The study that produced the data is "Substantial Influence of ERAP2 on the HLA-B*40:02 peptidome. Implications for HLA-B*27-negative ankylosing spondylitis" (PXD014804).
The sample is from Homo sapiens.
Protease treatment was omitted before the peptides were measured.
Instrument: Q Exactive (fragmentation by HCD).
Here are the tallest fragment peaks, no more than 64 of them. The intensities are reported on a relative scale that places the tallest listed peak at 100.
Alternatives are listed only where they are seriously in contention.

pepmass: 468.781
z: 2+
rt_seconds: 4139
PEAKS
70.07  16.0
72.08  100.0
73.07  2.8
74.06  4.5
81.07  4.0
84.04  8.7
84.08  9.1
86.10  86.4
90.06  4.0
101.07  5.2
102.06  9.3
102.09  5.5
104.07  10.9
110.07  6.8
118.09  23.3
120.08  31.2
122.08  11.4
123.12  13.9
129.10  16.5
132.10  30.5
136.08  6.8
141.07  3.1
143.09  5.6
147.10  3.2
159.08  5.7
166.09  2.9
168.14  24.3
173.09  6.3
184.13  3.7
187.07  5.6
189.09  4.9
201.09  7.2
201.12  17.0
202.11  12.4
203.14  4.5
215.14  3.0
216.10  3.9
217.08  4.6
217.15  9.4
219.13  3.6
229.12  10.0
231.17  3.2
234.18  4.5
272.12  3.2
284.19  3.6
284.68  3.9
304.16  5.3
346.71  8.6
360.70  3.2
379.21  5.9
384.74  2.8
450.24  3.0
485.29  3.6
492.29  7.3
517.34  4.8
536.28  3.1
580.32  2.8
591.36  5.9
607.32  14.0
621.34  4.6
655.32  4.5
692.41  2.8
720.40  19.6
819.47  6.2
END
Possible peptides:
1. DLHQLLVV: 55%
2. VEGLHAIVV: 5%
Neutral mass: 935.547 Da
Annotated peaks, taking the likeliest candidate: 72.08 = immonium V, 84.04 = immonium Q-NH3, 86.10 = immonium L/I, 101.07 = immonium Q, 110.07 = immonium H, 118.09 = y(1), 201.12 = a(2), 217.15 = y(2), 229.12 = b(2), 304.16 = b(5)^2+, 360.70 = b(6)^2+, 379.21 = internal LHQ, 492.29 = internal LHQL, 607.32 = b(5), 720.40 = b(6), 819.47 = b(7)